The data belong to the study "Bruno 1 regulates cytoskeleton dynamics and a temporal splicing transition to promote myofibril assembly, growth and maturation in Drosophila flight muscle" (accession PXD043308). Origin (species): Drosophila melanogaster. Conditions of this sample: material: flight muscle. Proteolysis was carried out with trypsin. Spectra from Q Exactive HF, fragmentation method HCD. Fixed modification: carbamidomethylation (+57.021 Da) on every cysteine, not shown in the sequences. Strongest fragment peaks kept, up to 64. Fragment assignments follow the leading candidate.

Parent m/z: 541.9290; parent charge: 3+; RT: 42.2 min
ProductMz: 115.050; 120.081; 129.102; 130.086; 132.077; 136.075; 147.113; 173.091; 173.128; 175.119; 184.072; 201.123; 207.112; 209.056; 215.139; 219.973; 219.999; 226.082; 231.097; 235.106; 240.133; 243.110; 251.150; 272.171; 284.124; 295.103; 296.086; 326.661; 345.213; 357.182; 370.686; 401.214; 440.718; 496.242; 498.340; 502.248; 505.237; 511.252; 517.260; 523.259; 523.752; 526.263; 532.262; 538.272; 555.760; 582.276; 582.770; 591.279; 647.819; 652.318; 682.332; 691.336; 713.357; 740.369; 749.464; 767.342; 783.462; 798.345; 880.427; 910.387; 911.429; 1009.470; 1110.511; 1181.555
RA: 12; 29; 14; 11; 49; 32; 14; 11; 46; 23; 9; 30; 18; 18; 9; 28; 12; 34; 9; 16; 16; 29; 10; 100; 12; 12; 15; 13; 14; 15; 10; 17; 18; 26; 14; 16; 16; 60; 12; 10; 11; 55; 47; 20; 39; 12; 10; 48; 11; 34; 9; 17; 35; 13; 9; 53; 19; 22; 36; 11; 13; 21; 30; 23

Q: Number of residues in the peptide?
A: Its length is 14 residues.

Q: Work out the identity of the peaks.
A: 175.119 (y1 +R), 272.171 (y2 +P), 401.214 (y3 +E), 538.272 (y4 +H), 652.318 (y5 +N), 326.661 (y5 2+), 767.342 (y6 +D), 880.427 (y7 +I), 440.718 (y7 2+), 1009.470 (y8 +E), 505.237 (y8 2+), 1110.511 (y9 +T), 555.760 (y9 2+), 1181.555 (y10 +A), 591.279 (y10 2+), 647.819 (y11 2+ +L), 691.336 (y12 2+ +S), 243.110 (b2 +NQ), 582.276 (y10-H2O 2+), 582.770 (y10-NH3 2+), 682.332 (y12-H2O 2+), 226.082 (b2-NH3), 173.091 (int AT), 173.128 (int SL-CO), 201.123 (int SL), 231.097 (int TE)

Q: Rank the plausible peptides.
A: NQSLATEIDNHEPR, confident

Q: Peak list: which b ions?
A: b2.